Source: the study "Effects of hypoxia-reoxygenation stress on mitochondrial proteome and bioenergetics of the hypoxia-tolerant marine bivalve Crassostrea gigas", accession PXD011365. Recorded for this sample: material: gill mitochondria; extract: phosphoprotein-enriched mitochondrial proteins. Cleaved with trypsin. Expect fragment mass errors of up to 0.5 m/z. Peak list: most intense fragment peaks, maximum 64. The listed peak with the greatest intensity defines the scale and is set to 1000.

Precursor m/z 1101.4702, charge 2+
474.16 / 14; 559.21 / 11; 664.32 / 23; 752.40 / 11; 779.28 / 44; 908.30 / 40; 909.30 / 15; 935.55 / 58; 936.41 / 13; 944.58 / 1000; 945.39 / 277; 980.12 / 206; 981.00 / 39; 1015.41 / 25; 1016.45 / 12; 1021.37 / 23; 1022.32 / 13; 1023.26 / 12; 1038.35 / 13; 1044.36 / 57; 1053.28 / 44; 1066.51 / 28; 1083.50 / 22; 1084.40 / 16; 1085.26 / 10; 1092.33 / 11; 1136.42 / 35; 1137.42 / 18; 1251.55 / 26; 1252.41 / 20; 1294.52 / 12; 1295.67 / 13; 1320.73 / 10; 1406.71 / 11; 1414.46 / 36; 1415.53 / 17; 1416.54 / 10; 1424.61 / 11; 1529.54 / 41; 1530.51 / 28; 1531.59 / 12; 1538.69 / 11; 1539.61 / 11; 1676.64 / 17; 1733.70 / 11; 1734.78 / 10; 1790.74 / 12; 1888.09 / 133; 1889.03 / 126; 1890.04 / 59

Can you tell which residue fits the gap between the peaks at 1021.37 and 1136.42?
The residue matching the gap of 115.05 is aspartate (D), residue mass 115.03.

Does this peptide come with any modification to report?
No modifications to list.

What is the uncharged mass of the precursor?
2200.926 Da; that is (m/z − 1.00728) times 2.

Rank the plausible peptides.
ATAAPGGFDYDDIEDTDEATK (prob. 0.99)

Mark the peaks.
944.58 y17²⁺ | 980.12 y18²⁺ | 1888.09 y17 | 1889.03 y17 iso1 | 935.55 y17-H2O²⁺ | 779.28 y7 | 1529.54 y13 | 908.30 y8 | 1414.46 y12 | 1136.42 y10 | 1066.51 b11 | 1530.51 y13 iso1 | 1251.55 y11 | 1015.41 y19²⁺ | 1021.37 y9 | 664.32 y6 | 1252.41 y11 iso1 | 1137.42 y10 iso1 | 1415.53 y12 iso1 | 909.30 y8 iso1 | 1022.32 y9 iso1 | 1294.52 b13